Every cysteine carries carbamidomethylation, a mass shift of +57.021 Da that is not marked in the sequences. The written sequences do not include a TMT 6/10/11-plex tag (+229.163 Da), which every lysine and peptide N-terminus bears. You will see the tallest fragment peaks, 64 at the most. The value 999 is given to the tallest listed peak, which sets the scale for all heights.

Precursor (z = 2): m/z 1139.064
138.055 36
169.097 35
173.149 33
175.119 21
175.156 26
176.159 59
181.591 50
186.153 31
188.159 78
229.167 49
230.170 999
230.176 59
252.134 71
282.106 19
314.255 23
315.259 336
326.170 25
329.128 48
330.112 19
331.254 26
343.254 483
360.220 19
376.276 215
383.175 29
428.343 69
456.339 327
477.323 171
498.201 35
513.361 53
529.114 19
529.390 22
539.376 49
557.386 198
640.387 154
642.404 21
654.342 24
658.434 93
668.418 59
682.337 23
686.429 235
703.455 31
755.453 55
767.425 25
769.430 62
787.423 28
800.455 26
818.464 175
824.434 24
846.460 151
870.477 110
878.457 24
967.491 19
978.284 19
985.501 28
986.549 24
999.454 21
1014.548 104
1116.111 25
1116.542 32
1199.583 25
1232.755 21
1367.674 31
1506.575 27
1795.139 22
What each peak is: 376.28 -> y1; 477.32 -> y2; 640.39 -> y3; 769.43 -> y4; 870.48 -> y5; 985.50 -> y6; 1116.54 -> y7; 343.25 -> b1; 456.34 -> b2; 557.39 -> b3; 686.43 -> b4; 846.46 -> b5; 1014.55 -> b7; 967.49 -> y6-18; 1199.58 -> y8-64; 1367.67 -> y10-64; 539.38 -> b3-18; 668.42 -> b4-18; 315.26 -> a1; 428.34 -> a2; 529.39 -> a3; 658.43 -> a4; 818.46 -> a5; 986.55 -> a7; 169.10 -> internal PA; 329.13 -> internal CPA; 230.17 -> cleaved tag
Peptide matches:
1) LLTECPAM(ox)MDTEYTK (90%)
2) LLTECPAMM(ox)DTEYTK (5%)
Same sequence; the site is what is uncertain.
PTMs: oxidation on M8; Elemental formula: C92[13C]8H163N19[15N]2O32S3; Intensity explained: 78%; Bond coverage: 13 of 14; Source protein: Exportin-2 (Cse1l, A0ABK0L107); Organism: Rattus norvegicus; Residues the ladder does not order: P6-A7

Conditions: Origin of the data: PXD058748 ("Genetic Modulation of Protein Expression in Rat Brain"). Taxon: Rattus norvegicus. The proteins underwent trypsin digestion. Acquisition: HCD on Orbitrap Fusion.